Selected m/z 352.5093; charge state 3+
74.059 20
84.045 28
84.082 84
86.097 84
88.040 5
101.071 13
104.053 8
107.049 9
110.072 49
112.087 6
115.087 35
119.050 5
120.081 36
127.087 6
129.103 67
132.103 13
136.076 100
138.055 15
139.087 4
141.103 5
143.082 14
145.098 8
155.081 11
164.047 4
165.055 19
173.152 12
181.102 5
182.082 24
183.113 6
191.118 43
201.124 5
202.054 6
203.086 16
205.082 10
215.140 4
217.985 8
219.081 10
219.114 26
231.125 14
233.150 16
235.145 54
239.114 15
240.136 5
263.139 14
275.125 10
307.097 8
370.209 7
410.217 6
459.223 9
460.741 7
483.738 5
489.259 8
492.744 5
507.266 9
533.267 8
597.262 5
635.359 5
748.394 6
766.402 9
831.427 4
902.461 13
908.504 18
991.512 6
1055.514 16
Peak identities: 132.103 = y1 +L; 233.150 = y2 +T; 370.209 = y3 +H; 507.266 = y4 +H; 635.359 = y5 +K; 766.402 = y6 +M; 492.744 = y8(2+) +AM[Oxidation]; 143.082 = b2 +AA; 275.125 = b5(2+) +M[Oxidation]MK; 215.140 = y2-18; 489.259 = y4-18; 748.394 = y6-18; 460.741 = y8-64(2+); 483.738 = y8-18(2+); 115.087 = a2; 1055.514 = parent; 74.059 = immonium T; 84.082 = immonium K-17; 86.097 = immonium L/I; 104.053 = immonium M; 110.072 = immonium H
Match: AAM[Oxidation]MKHHTL
Confidence: 90%
Also possible: AAMM[Oxidation]KHHTL, 5%
Localization is not certain.
Modified residues: oxidation on M3
Molecular formula: C44H74N14O12S2
Theoretical neutral mass: 1054.5052 Da
Precursor mass error: +0.8 ppm
Intensity explained: 38%
Bond coverage: 8 of 8
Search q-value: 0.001
Organism: Homo sapiens
Measured neutral mass: 1054.506 Da
Order not fixed by the main ion series: none

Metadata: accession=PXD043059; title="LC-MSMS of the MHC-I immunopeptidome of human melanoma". Source organism: Homo sapiens. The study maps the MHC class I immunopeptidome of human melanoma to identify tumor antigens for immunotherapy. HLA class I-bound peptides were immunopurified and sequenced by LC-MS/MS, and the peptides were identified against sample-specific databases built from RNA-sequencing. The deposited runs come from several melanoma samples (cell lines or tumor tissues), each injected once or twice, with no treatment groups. Sample conditions: extract: MHC class I immunoprecipitated peptides. Undigested sample; no protease applied. The data come from orbitrap.